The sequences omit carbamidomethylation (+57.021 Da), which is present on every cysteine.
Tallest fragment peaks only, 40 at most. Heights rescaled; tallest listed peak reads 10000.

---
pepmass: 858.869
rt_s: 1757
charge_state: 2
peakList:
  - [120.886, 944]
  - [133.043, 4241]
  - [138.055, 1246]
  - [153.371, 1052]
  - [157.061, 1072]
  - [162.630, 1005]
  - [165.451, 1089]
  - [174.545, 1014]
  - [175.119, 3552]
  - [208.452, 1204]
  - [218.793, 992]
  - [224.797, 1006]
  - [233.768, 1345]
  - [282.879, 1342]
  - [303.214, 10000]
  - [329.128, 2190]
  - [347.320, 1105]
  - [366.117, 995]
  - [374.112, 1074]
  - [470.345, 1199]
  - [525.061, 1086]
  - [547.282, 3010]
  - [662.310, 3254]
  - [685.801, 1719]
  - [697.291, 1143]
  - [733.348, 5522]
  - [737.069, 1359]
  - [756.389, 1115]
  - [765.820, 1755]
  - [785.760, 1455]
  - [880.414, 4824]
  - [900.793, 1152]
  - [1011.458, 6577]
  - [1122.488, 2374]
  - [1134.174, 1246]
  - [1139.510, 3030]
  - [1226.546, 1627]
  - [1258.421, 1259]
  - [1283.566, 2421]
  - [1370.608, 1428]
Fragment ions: 133.043 = immonium C(cam), 175.119 = y1, 303.214 = y2, 329.128 = b3-H2O, 547.282 = y4, 662.310 = y5, 685.801 = y12(2+), 733.348 = y6, 765.820 = y13(2+), 880.414 = y7, 1011.458 = y8, 1122.488 = y9-NH3, 1139.510 = y9, 1226.546 = y10, 1283.566 = y11, 1370.608 = y12
Candidate: VSCSGSQMFADEDKR
Match probability: 0.99
Modifications: only the fixed ones | Theoretical neutral mass: 1715.7243 Da | Intensity explained: 68% | Protein match: Desmoplakin b (LOC115591463, A0A671W225) | Location: 618-632

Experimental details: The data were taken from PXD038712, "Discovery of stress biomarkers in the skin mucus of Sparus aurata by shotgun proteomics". The sample is from Sparus aurata. Conditions of this sample: material: skin mucus; treatment: hypoxia. The sample was digested using trypsin. Instrument of acquisition: Q Exactive.